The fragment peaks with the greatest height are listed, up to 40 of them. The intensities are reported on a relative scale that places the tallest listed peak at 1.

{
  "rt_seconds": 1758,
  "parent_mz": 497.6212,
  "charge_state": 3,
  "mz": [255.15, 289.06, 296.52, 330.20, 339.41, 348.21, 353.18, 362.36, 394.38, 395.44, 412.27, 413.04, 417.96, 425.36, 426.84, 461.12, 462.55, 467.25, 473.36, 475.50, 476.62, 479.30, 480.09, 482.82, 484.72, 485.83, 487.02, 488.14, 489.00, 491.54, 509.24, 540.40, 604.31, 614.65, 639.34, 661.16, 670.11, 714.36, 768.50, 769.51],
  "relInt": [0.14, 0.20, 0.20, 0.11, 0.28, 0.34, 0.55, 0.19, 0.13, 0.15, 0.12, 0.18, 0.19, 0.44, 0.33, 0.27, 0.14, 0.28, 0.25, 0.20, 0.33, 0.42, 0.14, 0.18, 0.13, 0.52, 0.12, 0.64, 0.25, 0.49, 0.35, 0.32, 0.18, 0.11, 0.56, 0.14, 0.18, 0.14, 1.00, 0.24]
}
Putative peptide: R[+6.0201]K[+6.0201]PDTIEVQQMK[+6.0201], probability 99%
PTMs: a heavy SILAC label on R1, a heavy SILAC label on K2 and a heavy SILAC label on K12
Formula: C44[13C]18H109N19O20S
Error: -0.2 ppm
Bond coverage: 8 of 11
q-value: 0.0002
Precursor neutral mass: 1489.842 Da
Ion assignments:
b4^2: 255.15
b6^2: 362.36
b3: 394.38
y3: 412.27
b7-H2O^2: 417.96
b7^2: 426.84
b8^2: 476.62
b4: 509.24
y4 or b9^2: 540.40
b10^2: 604.31
y5: 639.34
b11^2: 670.11
y6: 768.50
y6 M+1: 769.51

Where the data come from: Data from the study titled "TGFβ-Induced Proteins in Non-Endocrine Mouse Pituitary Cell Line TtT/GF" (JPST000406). The material is from Mus musculus. Conditions of this sample: strain: TtT/GF; material: cultured cells; silac mix: vehicle (light) and SB431542 TGFβ receptor I inhibitor (heavy); fraction: fraction 19. Protease used: trypsin. For these measurements the instrument was LTQ Orbitrap. Fragment m/z values are accurate only to about 0.5.